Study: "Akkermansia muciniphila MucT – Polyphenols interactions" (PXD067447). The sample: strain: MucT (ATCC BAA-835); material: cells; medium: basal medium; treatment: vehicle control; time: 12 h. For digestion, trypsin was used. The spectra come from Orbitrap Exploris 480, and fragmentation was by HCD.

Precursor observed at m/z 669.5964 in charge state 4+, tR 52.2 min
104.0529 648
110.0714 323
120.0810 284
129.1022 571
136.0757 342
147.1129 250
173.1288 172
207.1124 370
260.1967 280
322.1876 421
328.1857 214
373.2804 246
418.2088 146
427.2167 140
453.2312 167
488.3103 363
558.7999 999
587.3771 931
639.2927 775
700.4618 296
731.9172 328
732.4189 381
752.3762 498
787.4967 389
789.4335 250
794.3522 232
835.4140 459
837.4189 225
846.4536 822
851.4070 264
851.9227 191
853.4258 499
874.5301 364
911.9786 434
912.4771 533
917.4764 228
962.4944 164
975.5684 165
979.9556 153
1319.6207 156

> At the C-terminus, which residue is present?
Lysine (K).

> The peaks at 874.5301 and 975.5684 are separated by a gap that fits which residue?
The distance between the peaks is 101.0383, which fits the residue mass of threonine (T), 101.0477.

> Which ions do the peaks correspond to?
y1 147.1129
y2 260.1967
y3 373.2804
y4 488.3103
y5 587.3771
y6 700.4618
y7 787.4967
y8 874.5301
y9 975.5684
y13 2+ 731.9172
y14 2+ 789.4335
y15 2+ 846.4536
y16 2+ 911.9786
y17 2+ 962.4944
b3 322.1876
b4 453.2312
b6 639.2927
b7 752.3762
b8 853.4258
b8 2+ 427.2167
b14 2+ 794.3522
y1-H2O 129.1022
b8-H2O 835.4140
b8-H2O 2+ 418.2088
b18-NH3 2+ 979.9556
int. IVD 328.1857
M immonium 104.0529
H immonium 110.0714
y13 2+ iso1 732.4189
y16 2+ iso1 912.4771

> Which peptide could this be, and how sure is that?
IAHMGELTMNDMRSITSSIVDILK
Chance of being right: 99%

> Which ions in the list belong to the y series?
y1, y2, y3, y4, y5, y6, y7, y8, y9, y13, y14, y15, y16 and y17.

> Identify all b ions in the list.
b3, b4, b6, b7, b8 and b14.